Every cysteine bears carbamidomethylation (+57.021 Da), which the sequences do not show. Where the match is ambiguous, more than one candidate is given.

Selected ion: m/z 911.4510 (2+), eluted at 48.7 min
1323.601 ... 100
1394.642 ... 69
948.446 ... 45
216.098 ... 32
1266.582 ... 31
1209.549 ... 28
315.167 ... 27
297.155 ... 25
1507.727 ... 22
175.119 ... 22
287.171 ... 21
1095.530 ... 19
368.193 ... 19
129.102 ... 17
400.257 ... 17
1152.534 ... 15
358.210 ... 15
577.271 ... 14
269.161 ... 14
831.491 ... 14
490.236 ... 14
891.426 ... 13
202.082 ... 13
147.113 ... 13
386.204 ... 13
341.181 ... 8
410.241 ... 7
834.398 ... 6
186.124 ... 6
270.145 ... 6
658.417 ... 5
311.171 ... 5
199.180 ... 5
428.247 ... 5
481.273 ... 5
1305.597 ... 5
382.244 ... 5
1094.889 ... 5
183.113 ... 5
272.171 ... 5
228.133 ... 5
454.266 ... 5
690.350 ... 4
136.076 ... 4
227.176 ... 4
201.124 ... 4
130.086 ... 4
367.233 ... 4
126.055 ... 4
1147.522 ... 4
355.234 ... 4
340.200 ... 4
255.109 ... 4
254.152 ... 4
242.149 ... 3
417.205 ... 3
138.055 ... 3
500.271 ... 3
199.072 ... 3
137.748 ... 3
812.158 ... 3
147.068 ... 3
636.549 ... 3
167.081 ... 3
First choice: GGSLLAGGGGFGGGSLSGGGGSR (99%)
Chemical formula: C74H120N26O28
Theoretical neutral mass: 1820.8765 Da
Precursor error: +6.0 ppm
Order taken from the database: G1-S3, G14-S15, G18-S22
Interpreted peaks: 175.119 = y1, 183.113 = int(SL-H2O), 199.180 = int(LL-CO), 201.124 = int(SL), 202.082 = b3, 227.176 = int(LL), 242.149 = int(LAG), 287.171 = a4, 297.155 = b4-H2O, 315.167 = b4, 355.234 = int(LLAG), 400.257 = a5, 410.241 = b5-H2O, 428.247 = b5, 481.273 = b6-H2O, 490.236 = y6, 577.271 = y7, 690.350 = y8, 834.398 = y10, 891.426 = y11, 948.446 = y12, 1095.530 = y13, 1152.534 = y14, 1209.549 = y15, 1266.582 = y16, 1305.597 = y17-H2O, 1323.601 = y17, 1394.642 = y18, 1507.727 = y19

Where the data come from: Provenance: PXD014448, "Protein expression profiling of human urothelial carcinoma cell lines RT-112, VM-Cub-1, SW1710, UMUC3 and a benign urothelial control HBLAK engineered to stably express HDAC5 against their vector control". Sample organism: Homo sapiens. Sample details: strain: HBLAK; material: cultured cells; genotype: empty vector control; health: benign urothelial; medium: CnT-Prime epithelial culture medium. The proteins underwent trypsin digestion. Fragmentation by HCD; spectra measured on Q Exactive.